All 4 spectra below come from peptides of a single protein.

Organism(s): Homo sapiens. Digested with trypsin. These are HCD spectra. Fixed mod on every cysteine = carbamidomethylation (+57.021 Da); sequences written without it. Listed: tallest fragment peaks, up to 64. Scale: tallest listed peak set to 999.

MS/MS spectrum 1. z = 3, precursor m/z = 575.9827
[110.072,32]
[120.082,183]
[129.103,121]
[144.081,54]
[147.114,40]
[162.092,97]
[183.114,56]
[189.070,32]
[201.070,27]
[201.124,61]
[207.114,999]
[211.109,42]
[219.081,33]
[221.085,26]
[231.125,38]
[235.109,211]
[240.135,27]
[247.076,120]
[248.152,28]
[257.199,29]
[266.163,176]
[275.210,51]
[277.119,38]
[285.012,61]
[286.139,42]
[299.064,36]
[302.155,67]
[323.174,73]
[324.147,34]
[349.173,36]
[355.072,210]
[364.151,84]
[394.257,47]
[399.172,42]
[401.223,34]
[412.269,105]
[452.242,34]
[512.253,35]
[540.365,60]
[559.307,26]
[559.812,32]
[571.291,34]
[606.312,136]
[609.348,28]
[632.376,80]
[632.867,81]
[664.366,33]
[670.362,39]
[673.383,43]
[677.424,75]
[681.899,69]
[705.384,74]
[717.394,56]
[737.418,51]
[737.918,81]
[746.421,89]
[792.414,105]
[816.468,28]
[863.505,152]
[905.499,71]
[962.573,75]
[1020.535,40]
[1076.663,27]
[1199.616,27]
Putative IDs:
- SFEVGMLVWHKHKK	very high
Peak assignments: 110.07: imm H | 120.08: imm F | 129.10: y(1)-H2O | 147.11: y(1) | 189.07: GM internal | 207.11: a(2) | 235.11: b(2) | 257.20: y(2)-H2O | 266.16: HK internal | 275.21: y(2) | 277.12: FE internal | 286.14: EVG internal | 302.16: GML internal | 324.15: WH internal | 364.15: b(3) | 394.26: y(3)-H2O | 401.22: VGML internal | 412.27: y(3) | 452.24: WHK internal | 540.37: y(4) | 673.38: y(11)-NH3^2 | 677.42: y(5) | 681.90: y(11)^2 | 737.42: y(12)-H2O^2 | 737.92: y(12)-H2O^2 iso1 | 746.42: y(12)^2 | 863.51: y(6) | 962.57: y(7)

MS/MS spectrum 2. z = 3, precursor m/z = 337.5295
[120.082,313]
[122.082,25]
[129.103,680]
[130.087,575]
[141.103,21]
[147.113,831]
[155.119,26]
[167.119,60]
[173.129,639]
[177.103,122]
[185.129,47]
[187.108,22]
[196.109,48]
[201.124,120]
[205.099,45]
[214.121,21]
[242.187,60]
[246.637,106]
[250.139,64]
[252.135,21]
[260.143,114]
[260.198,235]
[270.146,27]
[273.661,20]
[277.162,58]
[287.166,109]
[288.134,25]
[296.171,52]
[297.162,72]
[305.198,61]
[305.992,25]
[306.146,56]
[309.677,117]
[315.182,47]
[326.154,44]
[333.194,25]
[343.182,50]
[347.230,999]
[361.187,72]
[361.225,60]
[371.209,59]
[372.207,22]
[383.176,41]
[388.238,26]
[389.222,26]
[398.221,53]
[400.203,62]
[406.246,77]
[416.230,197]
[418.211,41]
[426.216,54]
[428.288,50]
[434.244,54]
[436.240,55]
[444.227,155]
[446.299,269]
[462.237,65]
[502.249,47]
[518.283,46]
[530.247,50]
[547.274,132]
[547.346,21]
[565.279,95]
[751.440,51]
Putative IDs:
- MKGFTVSLK	very high
Peak assignments: 120.08: imm F | 129.10: y(1)-H2O | 130.09: y(1)-NH3 | 147.11: y(1) | 173.13: TV-CO internal | 177.10: GF-CO internal | 187.11: VS internal | 201.12: TV internal | 205.10: GF internal | 242.19: y(2)-H2O | 260.14: b(2) | 260.20: y(2) | 288.13: GFT-H2O internal | 306.15: GFT internal | 333.19: KGF internal | 347.23: y(3) | 428.29: y(4)-H2O | 434.24: KGFT internal | 446.30: y(4) | 547.27: b(5)-H2O | 547.35: y(5) | 565.28: b(5) | 751.44: y(7)

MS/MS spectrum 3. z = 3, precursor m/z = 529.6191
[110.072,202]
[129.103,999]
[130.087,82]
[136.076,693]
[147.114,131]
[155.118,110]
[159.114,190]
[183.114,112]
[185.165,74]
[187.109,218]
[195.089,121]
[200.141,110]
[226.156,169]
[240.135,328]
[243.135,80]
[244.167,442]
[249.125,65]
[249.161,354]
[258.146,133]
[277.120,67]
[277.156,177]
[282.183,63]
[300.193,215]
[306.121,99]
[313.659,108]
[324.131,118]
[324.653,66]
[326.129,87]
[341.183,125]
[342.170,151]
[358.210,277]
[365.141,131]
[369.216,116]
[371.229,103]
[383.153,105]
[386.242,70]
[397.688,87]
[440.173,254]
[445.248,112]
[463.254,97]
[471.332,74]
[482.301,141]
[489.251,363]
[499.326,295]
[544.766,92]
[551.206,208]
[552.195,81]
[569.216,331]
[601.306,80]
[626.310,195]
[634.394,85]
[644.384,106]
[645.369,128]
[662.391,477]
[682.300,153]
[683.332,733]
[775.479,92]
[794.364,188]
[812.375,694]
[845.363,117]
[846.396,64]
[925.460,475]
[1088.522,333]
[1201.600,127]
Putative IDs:
- KASVLYIEGHMNPK	very high
Peak assignments: 110.07: imm H | 129.10: y(1)-H2O | 130.09: y(1)-NH3 | 136.08: imm Y | 147.11: y(1) | 159.11: SV-CO internal | 183.11: b(2)-NH3 | 187.11: SV internal | 195.09: GH internal | 200.14: b(2) | 226.16: y(2)-H2O | 240.14: ASV-H2O internal | 243.14: IE internal | 244.17: y(2) | 249.16: LY-CO internal | 258.15: ASV internal | 277.16: LY internal | 282.18: SVL-H2O internal | 300.19: SVL internal | 306.12: EGH-H2O internal | 313.66: y(5)^2 | 324.13: EGH internal | 326.13: GHM internal | 341.18: y(3)-NH3 | 342.17: y(6)^2 | 358.21: y(3) | 369.22: b(4)-NH3 | 371.23: ASVL internal | 383.15: HMN internal | 386.24: b(4) | 397.69: y(7)-H2O^2 | 440.17: GHMN internal | 463.25: SVLY internal | 471.33: a(5) | 482.30: b(5)-NH3 | 489.25: y(4) | 499.33: b(5) | 544.77: y(9)^2 | 601.31: y(10)^2 | 626.31: y(5) | 634.39: a(6) | 644.38: b(6)-H2O | 645.37: b(6)-NH3 | 662.39: b(6) | 683.33: y(6) | 775.48: b(7) | 794.36: y(7)-H2O | 812.38: y(7) | 925.46: y(8) | 1088.52: y(9) | 1201.60: y(10)

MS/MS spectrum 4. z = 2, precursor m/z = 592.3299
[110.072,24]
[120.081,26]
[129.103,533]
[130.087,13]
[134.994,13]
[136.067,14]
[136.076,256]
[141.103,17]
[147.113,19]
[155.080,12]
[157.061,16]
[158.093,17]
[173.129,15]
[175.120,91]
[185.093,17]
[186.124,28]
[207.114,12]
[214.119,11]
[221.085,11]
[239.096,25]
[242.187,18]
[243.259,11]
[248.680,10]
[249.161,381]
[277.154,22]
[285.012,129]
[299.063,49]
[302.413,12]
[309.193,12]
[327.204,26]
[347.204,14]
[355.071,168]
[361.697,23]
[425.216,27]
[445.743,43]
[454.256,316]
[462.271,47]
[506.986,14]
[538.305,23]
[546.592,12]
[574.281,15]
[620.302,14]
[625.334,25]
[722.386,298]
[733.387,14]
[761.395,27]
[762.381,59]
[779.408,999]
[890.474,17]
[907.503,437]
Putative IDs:
- YIKGPSLSYR	very high
Peak assignments: 136.08: imm Y | 155.08: GP internal | 158.09: y(1)-NH3 | 175.12: y(1) | 185.09: PS internal | 186.12: KG internal | 242.19: IK internal | 249.16: a(2) | 277.15: b(2) | 361.70: y(6)^2 | 425.22: y(3) | 445.74: y(8)-NH3^2 | 454.26: y(8)^2 | 462.27: b(4) | 538.31: y(4) | 625.33: y(5) | 722.39: y(6) | 761.40: y(7)-H2O | 762.38: y(7)-NH3 | 779.41: y(7) | 890.47: y(8)-NH3 | 907.50: y(8)

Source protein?
PWWP domain-containing DNA repair factor 3A (PWWP3A, Q2TAK8).

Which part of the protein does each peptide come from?
SFEVGMLVWHKHKK (408-421), KASVLYIEGHMNPK (438-451), MKGFTVSLK (452-460), YIKGPSLSYR (683-692).

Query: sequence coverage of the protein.
The protein has 710 residues and they cover 47 of them (7%).